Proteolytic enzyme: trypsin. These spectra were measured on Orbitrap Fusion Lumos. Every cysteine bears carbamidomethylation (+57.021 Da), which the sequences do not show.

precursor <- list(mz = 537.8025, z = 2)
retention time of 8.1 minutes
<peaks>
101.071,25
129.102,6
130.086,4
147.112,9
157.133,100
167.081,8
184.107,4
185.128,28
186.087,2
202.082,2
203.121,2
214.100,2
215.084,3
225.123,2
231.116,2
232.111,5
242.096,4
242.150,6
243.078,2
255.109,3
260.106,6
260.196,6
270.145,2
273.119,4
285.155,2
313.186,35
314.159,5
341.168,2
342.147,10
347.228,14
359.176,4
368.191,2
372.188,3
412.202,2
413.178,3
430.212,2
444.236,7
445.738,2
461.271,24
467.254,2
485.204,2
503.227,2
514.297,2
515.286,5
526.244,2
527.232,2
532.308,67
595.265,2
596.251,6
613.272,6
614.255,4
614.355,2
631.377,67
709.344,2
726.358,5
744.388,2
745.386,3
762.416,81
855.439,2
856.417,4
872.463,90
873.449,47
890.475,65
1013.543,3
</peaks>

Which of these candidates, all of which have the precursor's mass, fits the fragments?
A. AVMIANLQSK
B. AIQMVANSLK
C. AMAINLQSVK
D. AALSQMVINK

B, namely AIQMVANSLK. The number of matched b and y ions is 1 for A, 11 for B, 2 for C and 1 for D.

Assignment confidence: 99%
Peak identities: 101.071 (Imm-Q); 129.102 (y1-18); 130.086 (y1-17); 147.112 (y1); 157.133 (a2); 185.128 (b2); 186.087 (internal AN); 202.082 (internal NS); 203.121 (internal MV-28); 231.116 (internal MV); 232.111 (internal QM-28); 242.150 (internal IQ); 255.109 (internal ANS-18); 260.106 (internal QM); 260.196 (y2); 273.119 (internal ANS); 285.155 (internal VAN); 313.186 (b3); 347.228 (y3); 359.176 (internal QMV); 372.188 (internal VANS); 430.212 (internal QMVA); 445.738 (y8(2+)); 461.271 (y4); 514.297 (y5-18); 515.286 (y5-17); 532.308 (y5); 614.355 (y6-17); 631.377 (y6); 745.386 (y7-17); 762.416 (y7); 872.463 (y8-18); 873.449 (y8-17); 890.475 (y8)